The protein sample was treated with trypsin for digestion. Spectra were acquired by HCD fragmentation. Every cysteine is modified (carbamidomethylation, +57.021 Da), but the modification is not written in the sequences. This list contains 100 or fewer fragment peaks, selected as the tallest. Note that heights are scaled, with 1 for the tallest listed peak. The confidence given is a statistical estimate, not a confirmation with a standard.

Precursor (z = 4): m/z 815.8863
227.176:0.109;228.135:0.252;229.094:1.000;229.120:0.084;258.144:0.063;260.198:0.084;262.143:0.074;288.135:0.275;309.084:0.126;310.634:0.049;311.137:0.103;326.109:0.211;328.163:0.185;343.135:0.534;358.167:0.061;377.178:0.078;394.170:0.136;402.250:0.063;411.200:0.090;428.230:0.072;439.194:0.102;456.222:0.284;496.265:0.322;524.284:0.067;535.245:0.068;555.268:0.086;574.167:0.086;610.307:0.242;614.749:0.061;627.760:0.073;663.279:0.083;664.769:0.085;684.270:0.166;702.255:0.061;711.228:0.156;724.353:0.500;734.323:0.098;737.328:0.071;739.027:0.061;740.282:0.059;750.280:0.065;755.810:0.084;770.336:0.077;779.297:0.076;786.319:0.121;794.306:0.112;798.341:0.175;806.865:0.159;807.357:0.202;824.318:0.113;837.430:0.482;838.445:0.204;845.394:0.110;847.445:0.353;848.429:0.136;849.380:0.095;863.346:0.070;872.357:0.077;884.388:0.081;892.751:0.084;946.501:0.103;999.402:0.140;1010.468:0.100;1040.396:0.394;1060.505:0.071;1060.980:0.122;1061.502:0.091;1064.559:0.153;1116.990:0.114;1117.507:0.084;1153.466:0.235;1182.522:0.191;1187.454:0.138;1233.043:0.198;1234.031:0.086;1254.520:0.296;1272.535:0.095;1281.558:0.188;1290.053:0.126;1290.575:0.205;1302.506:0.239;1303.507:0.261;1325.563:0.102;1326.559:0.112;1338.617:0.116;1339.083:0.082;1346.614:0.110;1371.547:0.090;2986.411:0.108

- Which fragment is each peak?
  229.094 b2 | 326.109 b3-NH3 | 343.135 b3 | 439.194 b4-NH3 | 456.222 b4 | 496.265 y4 | 610.307 y5 | 724.353 y6 | 837.430 y7 | 845.394 y14²⁺ | 1010.468 y17²⁺ | 1060.980 y18²⁺ | 1064.559 y9 | 1182.522 y20²⁺ | 1233.043 y21²⁺ | 1281.558 y22-NH3²⁺ | 1290.053 y22²⁺ | 1338.617 b12-NH3 | 1346.614 y23²⁺

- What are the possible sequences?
  NNNIILNTDQTNSEHNNMENIINNPSHR, 99%

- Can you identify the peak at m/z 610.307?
  The ion y5 accounts for m/z 610.307: the last 5 residues (NPSHR), charge 1+.

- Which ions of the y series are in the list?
  y4, y5, y6, y7, y9, y14, y17, y18, y20, y21, y22 and y23.

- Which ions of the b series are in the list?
  b2, b3 and b4.